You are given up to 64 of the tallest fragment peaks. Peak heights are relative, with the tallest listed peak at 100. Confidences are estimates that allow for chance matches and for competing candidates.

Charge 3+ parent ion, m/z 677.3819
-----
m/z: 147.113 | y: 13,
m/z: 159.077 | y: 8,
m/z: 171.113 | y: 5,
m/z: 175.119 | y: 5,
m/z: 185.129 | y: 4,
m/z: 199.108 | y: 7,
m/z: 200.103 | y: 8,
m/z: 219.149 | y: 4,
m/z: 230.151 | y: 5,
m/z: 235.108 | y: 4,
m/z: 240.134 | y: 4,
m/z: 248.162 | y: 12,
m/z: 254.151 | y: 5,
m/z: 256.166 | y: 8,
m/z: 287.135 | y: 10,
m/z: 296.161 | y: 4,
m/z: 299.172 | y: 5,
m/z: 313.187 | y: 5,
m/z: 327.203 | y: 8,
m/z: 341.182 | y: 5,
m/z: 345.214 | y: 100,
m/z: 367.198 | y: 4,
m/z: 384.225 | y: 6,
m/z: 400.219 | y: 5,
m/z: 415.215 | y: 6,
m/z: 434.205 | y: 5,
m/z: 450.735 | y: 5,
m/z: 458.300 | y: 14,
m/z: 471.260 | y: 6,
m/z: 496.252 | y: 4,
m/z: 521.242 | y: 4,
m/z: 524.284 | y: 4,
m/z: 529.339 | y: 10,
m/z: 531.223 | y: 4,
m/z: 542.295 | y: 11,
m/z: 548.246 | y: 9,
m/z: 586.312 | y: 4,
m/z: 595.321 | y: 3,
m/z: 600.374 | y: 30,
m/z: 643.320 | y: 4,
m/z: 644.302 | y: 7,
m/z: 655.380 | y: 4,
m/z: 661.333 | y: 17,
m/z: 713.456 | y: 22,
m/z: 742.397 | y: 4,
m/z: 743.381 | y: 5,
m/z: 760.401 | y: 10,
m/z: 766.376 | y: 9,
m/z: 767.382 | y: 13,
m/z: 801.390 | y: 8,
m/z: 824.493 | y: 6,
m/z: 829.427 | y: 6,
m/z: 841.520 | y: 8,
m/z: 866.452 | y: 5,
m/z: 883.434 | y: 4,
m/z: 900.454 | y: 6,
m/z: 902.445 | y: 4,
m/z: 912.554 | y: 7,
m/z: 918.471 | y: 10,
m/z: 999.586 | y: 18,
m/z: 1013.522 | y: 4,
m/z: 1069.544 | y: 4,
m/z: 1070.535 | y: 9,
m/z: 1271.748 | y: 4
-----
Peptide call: FSQANLVSAISAQLAAIPTK
Confidence: 99%
PTMs: none | Formula: C91H152N24O28 | Calculated monoisotopic mass: 2029.1208 Da | Precursor error: +1.5 ppm | Backbone bonds with an ion: 16 of 19 | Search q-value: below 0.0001 | Protein: AMP-dependent synthetase/ligase domain-containing protein (FUG_LOCUS104027, A0A2H3FY31) | Residues whose order the peaks leave open: F1-S2, Q3-A4, S8-A9
Marked peaks:
y1	147.113
y2	248.162
y3	345.214
y4	458.300
y5	529.339
y6	600.374
y7	713.456
y8	841.520
y9	912.554
y10	999.586
b2	235.108
b4	434.205
b5	548.246
b6	661.333
b7	760.401
b9	918.471
y2-H2O	230.151
y3-H2O	327.203
y5-H2O++	256.166
y8-NH3	824.493
b5-NH3	531.223
b6-H2O	643.320
b6-NH3	644.302
b7-H2O	742.397
b7-NH3	743.381
b8-H2O	829.427
b9-H2O	900.454
int(SA)	159.077
int(PT-CO)	171.113
int(AI)	185.129
int(PT)	199.108
int(QA)	200.103
int(SQA)	287.135
int(ANL)	299.172
int(AQL)	313.187
int(AQLA)	384.225
int(ISAQ)	400.219

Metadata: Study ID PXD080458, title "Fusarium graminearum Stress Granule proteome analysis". Organism of origin: Fusarium graminearum. Sample conditions: extract: stress granule-enriched fraction. Digestion protease: trypsin. The mass spectrometer used for acquisition was Q Exactive.